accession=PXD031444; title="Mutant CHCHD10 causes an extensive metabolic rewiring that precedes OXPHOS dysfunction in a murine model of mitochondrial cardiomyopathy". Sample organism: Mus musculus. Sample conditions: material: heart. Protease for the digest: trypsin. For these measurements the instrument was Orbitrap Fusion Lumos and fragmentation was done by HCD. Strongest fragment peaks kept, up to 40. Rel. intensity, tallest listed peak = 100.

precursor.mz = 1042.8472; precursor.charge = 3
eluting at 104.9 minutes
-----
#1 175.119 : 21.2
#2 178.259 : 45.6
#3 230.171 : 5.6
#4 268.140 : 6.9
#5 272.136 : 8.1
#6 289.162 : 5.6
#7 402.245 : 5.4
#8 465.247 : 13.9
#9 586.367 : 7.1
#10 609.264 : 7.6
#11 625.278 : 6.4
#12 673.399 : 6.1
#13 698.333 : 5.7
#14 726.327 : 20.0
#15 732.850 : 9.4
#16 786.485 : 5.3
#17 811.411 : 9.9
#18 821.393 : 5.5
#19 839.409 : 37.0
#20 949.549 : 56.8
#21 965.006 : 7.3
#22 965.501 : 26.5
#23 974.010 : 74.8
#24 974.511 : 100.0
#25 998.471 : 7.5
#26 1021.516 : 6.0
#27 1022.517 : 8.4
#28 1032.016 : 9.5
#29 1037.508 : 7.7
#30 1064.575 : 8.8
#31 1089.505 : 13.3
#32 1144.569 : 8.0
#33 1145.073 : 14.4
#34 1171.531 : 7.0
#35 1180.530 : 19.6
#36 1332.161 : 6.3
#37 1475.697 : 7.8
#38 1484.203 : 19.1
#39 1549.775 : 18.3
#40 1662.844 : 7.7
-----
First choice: [+304.2071]-C[+57.0215]C[+57.0215]TLPEDQRLPC[+57.0215]VEDYLSAILNR [secure, 99%]
Elemental formula: C126[13C]7H217N35[15N]2O43S3
Calculated monoisotopic mass: 3125.5269 Da
Intensity explained: 80%
Cleavages seen: 15 of 22
Source protein: Albumin (Alb, P07724)
Organism: Mus musculus
Residues whose order the peaks leave open: P5-D7, Q8-R9, P11-E14, A19-I20
Labelled peaks: {"y16++ iso1": 974.511, "y16++": 974.010, "y8": 949.549, "b4": 839.409, "y16-NH3++": 965.501, "y1": 175.119, "b3": 726.327, "b7": 1180.530, "y13": 1549.775, "y19++ iso1": 1145.073, "b1": 465.247, "b15++": 1089.505, "a4": 811.411, "b9++": 732.850, "y9": 1064.575, "y17-H2O++": 1022.517, "y2-NH3": 272.136, "y19++": 1144.569, "y14": 1662.844, "y16-H2O++": 965.006, "y5": 586.367, "b2": 625.278, "y6": 673.399, "a3": 698.333, "y2": 289.162, "b4-H2O": 821.393, "y3": 402.245, "y7": 786.485}